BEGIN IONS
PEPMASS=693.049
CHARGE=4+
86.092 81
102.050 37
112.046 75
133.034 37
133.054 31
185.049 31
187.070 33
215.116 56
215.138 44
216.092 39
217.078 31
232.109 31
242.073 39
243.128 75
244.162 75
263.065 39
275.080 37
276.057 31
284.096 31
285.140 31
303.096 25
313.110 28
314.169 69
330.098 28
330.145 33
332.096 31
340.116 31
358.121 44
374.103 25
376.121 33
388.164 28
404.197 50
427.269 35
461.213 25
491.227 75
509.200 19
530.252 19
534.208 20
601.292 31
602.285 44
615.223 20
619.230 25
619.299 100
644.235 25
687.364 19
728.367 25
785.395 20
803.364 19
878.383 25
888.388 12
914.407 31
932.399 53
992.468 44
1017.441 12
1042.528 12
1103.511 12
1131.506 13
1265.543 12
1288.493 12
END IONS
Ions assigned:
ion	m/z
a2	215.138
y2	244.162
b3	314.169
int(C(cam)VQ)	388.164
y3	404.197
y4	491.227
y7	878.383
b9	932.399
Peptide: LEALM(ox)DEGGLADC(cam)GNSQNC(cam)VQSC(cam)PK
Estimated probability: 0.90
PTMs: oxidation on M5, carbamidomethylation on C13, carbamidomethylation on C19 and carbamidomethylation on C23 | Elemental formula: C108H177N33O44S4 | Protein: Succinate dehydrogenase iron-sulfur subunit (sdhB, P08066) | Observed mass: 2768.167 Da | Order not shown by the fragments: L1-A3, L4-G9, L10-N18, C19-Q21, P24-K25

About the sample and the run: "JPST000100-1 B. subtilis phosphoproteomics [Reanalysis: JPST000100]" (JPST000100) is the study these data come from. Material from Bacillus subtilis was analysed. Digest: trypsin. MS used: TripleTOF 5600.